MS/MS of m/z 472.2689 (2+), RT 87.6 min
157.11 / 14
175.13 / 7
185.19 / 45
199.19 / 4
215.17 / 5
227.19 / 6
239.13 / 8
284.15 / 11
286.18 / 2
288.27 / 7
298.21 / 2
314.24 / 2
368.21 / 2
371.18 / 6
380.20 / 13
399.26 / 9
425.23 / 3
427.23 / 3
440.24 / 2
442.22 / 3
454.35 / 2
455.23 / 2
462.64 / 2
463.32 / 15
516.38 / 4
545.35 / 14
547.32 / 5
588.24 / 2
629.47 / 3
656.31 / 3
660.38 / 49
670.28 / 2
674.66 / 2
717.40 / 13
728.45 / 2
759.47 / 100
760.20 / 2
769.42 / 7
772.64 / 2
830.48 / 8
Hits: {"LAVDAWLR": "99%"}
Chemical formula: C44H70N12O11
Share of listed intensity explained: 78%
Bond coverage: 6 of 7
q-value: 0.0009
From protein: NADH dehydrogenase (AB1Y20_017189, A0AB34ICW0)
Position in protein: 369-376
Observed mass: 942.523 Da
Order not fixed by the main ion series: A5-W6
Annotation:
| m/z | ion |
|---|---|
| 175.13 | y1 |
| 288.27 | y2 |
| 545.35 | y4 |
| 660.38 | y5 |
| 759.47 | y6 |
| 380.20 | y6^2+ |
| 830.48 | y7 |
| 185.19 | b2 |
| 284.15 | b3 |
| 399.26 | b4 |
| 656.31 | b6 |
| 769.42 | b7 |
| 442.22 | a5 |
| 157.11 | y1-H2O or a2 |
| 463.32 | prec-H2O^2+ |

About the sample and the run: Organism(s): Prymnesium parvum. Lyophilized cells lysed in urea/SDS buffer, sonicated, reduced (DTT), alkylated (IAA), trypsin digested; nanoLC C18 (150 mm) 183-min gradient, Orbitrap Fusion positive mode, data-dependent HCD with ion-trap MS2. Recorded for this sample: strain: 12B1; material: lyophilized cell pellet; extract: tryptic peptides (urea/SDS lysate). For digestion, trypsin was used. Instrument: Orbitrap Fusion (fragmentation by CID). Expect fragment mass errors of up to 0.5 m/z.